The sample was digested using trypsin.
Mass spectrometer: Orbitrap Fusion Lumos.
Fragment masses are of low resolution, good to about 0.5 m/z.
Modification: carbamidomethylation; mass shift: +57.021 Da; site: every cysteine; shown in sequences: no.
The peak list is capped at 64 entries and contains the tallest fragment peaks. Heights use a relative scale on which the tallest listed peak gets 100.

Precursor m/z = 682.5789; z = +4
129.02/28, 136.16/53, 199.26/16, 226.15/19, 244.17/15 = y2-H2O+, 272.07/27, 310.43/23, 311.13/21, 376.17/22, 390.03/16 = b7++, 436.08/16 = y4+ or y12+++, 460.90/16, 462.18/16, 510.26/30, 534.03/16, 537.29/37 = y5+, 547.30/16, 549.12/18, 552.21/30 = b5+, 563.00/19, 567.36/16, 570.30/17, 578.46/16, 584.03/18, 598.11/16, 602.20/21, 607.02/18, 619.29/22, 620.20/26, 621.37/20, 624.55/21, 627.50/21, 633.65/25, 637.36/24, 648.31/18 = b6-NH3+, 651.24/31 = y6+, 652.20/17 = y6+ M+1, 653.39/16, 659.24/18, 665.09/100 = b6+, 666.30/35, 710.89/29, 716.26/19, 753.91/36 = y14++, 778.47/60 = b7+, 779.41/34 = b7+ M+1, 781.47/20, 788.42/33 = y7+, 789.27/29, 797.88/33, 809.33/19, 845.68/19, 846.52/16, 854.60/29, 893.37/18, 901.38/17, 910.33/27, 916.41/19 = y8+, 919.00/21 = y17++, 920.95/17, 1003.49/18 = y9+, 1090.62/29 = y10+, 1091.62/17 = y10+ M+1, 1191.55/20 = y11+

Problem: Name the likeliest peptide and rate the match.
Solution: VNHSNLLIENSSNNTSSQHNTSSSR
Estimated probability: 99%
Could also be: none in contention

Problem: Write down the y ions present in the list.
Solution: y5, y6, y7, y8, y9, y10, y11, y14 and y17.

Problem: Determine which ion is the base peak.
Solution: The peak at m/z 665.09 is assigned to b6+, which represents the first 6 residues (VNHSNL), charge 1+.

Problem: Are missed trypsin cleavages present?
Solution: None were missed.

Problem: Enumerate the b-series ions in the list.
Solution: b5, b6 and b7.